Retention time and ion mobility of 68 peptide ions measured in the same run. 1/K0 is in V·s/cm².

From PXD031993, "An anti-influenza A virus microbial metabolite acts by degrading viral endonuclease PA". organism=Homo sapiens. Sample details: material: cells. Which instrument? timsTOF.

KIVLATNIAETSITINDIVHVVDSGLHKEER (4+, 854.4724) RT 82.6 min; 1/K0 = 1.073
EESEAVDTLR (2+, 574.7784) RT 33.0 min; 1/K0 = 0.932
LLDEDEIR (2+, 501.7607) RT 28.4 min; 1/K0 = 0.862
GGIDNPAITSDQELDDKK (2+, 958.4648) RT 27.4 min; 1/K0 = 1.146
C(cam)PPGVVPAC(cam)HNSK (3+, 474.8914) RT 9.8 min; 1/K0 = 0.817
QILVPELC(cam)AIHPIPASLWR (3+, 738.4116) RT 81.3 min; 1/K0 = 0.972
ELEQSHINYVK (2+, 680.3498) RT 17.8 min; 1/K0 = 0.996
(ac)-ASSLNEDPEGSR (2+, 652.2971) RT 22.5 min; 1/K0 = 0.949
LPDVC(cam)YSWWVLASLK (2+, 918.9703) RT 88.2 min; 1/K0 = 1.140
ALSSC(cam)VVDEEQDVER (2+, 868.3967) RT 32.2 min; 1/K0 = 1.059
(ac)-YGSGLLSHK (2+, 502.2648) RT 27.9 min; 1/K0 = 0.867
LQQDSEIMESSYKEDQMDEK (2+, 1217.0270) RT 29.4 min; 1/K0 = 1.277
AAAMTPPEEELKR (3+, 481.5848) RT 21.9 min; 1/K0 = 0.765
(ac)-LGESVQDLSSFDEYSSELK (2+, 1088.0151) RT 73.2 min; 1/K0 = 1.218
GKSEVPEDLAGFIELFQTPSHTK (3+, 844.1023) RT 80.7 min; 1/K0 = 1.095
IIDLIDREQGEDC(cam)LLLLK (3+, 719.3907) RT 73.8 min; 1/K0 = 0.962
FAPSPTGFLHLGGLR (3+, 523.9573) RT 65.9 min; 1/K0 = 0.863
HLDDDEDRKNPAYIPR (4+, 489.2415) RT 14.9 min; 1/K0 = 0.845
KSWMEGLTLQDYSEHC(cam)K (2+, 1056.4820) RT 47.3 min; 1/K0 = 1.289
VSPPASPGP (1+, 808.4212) RT 52.0 min; 1/K0 = 1.061
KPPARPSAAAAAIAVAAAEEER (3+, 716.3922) RT 42.0 min; 1/K0 = 0.925
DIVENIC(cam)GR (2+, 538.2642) RT 30.9 min; 1/K0 = 0.847
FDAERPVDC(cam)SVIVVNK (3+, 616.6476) RT 40.2 min; 1/K0 = 0.878
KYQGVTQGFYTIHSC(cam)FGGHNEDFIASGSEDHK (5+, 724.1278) RT 44.6 min; 1/K0 = 0.972
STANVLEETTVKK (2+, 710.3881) RT 20.8 min; 1/K0 = 1.009
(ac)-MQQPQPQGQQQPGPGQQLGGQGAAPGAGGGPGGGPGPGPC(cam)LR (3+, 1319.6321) RT 48.3 min; 1/K0 = 1.159
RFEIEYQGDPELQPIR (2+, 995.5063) RT 51.1 min; 1/K0 = 1.170
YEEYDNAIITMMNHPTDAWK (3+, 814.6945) RT 70.9 min; 1/K0 = 0.950
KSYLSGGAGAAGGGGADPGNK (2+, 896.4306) RT 11.6 min; 1/K0 = 1.130
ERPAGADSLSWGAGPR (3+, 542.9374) RT 30.0 min; 1/K0 = 0.770
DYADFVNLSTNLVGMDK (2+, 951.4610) RT 80.4 min; 1/K0 = 1.146
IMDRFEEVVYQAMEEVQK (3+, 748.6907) RT 83.1 min; 1/K0 = 0.892
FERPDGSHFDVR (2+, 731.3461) RT 21.7 min; 1/K0 = 1.024
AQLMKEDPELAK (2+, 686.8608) RT 21.7 min; 1/K0 = 1.004
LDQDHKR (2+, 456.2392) RT 0.2 min; 1/K0 = 0.791
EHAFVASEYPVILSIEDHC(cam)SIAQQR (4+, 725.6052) RT 64.7 min; 1/K0 = 0.957
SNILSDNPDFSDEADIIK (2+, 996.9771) RT 61.9 min; 1/K0 = 1.181
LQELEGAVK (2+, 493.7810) RT 21.9 min; 1/K0 = 0.847
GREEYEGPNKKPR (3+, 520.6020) RT 6.5 min; 1/K0 = 0.782
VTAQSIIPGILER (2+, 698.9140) RT 66.9 min; 1/K0 = 0.999
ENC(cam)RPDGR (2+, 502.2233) RT 2.9 min; 1/K0 = 0.801
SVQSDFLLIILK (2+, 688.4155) RT 87.4 min; 1/K0 = 1.026
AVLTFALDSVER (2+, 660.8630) RT 64.9 min; 1/K0 = 0.981
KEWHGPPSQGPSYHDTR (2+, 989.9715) RT 9.1 min; 1/K0 = 1.136
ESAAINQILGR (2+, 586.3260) RT 44.0 min; 1/K0 = 0.897
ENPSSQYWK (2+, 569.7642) RT 21.3 min; 1/K0 = 0.878
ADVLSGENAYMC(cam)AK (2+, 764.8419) RT 36.0 min; 1/K0 = 1.022
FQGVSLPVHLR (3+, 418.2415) RT 50.7 min; 1/K0 = 0.772
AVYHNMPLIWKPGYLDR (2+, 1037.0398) RT 55.1 min; 1/K0 = 1.224
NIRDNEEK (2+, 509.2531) RT 4.5 min; 1/K0 = 0.844
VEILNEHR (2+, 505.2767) RT 14.9 min; 1/K0 = 0.869
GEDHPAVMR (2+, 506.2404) RT 8.0 min; 1/K0 = 0.846
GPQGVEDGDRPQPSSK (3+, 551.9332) RT 7.4 min; 1/K0 = 0.816
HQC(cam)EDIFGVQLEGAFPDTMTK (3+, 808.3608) RT 71.4 min; 1/K0 = 0.940
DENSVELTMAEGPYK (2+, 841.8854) RT 46.9 min; 1/K0 = 1.061
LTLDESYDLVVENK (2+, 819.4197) RT 59.7 min; 1/K0 = 1.088
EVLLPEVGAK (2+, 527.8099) RT 44.0 min; 1/K0 = 0.862
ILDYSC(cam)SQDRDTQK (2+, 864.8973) RT 14.7 min; 1/K0 = 1.117
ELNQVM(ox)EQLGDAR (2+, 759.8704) RT 29.5 min; 1/K0 = 1.027
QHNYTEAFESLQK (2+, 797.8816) RT 33.4 min; 1/K0 = 1.051
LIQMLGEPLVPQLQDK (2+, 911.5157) RT 75.3 min; 1/K0 = 1.141
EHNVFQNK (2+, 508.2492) RT 8.1 min; 1/K0 = 0.840
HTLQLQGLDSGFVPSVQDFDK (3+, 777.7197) RT 69.1 min; 1/K0 = 0.935
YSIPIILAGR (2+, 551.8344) RT 70.4 min; 1/K0 = 0.885
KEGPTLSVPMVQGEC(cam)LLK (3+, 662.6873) RT 58.9 min; 1/K0 = 0.883
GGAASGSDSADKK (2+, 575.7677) RT 0.3 min; 1/K0 = 0.895
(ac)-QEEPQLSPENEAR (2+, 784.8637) RT 22.0 min; 1/K0 = 1.007
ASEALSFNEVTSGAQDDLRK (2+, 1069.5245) RT 45.0 min; 1/K0 = 1.269